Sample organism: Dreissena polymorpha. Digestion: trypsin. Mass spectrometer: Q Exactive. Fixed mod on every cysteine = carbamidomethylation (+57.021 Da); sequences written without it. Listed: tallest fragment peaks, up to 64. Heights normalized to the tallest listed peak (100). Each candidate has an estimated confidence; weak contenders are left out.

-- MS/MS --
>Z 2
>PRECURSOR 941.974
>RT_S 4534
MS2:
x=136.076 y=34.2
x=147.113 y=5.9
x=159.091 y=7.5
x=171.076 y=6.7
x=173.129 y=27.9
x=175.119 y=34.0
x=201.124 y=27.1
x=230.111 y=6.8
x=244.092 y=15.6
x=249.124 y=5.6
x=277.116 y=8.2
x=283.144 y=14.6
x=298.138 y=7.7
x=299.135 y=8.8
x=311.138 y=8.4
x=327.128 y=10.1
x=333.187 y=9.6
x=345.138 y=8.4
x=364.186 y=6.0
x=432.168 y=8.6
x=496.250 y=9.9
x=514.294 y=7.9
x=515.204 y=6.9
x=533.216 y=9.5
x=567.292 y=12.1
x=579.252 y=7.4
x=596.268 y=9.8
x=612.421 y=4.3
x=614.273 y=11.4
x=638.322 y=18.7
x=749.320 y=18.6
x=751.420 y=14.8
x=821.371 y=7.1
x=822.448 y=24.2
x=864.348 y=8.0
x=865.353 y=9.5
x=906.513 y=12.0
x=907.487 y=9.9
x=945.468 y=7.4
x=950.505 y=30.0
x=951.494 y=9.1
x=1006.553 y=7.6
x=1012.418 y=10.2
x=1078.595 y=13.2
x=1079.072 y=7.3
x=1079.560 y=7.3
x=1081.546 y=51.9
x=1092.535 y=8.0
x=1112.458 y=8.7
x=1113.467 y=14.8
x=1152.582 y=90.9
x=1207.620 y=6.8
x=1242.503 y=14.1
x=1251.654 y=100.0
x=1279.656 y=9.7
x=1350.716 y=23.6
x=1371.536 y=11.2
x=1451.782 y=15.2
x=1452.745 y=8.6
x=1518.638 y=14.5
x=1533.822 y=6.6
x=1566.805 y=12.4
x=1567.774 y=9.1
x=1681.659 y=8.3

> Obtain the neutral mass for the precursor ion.
Neutral mass: 1881.933 Da; formula: (m/z − 1.00728) × 2.

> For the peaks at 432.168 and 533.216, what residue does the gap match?
It works out to 101.048, which fits threonine (T) (residue mass 101.048).

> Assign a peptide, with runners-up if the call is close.
STQDTVVAMQALAAYSAR
Confidence: 0.99
Lower-ranked matches: n/a

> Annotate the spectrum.
175.119 y1, 333.187 y3, 496.250 y4, 567.292 y5, 638.322 y6, 751.420 y7, 822.448 y8, 950.505 y9, 1081.546 y10, 1152.582 y11, 1251.654 y12, 1350.716 y13, 1451.782 y14, 1566.805 y15, 432.168 b4, 533.216 b5, 171.076 b2-H2O, 299.135 b3-H2O, 515.204 b5-H2O, 614.273 b6-H2O, 173.129 TV-CO internal, 201.124 TV internal, 230.111 TQ internal, 244.092 QD internal, 327.128 TQD-H2O internal, 345.138 TQD internal, 136.076 Y immonium

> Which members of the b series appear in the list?
b4 and b5.

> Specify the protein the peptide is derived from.
NTR domain-containing protein (DPMN_128611, A0A9D4JWL6), residues 768 to 785.

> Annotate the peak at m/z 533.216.
For m/z 533.216, the assignment is b5: the first 5 residues (STQDT), charge 1+.

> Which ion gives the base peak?
m/z 1251.654 corresponds to y12, i.e. the last 12 residues (VAMQALAAYSAR), charge 1+.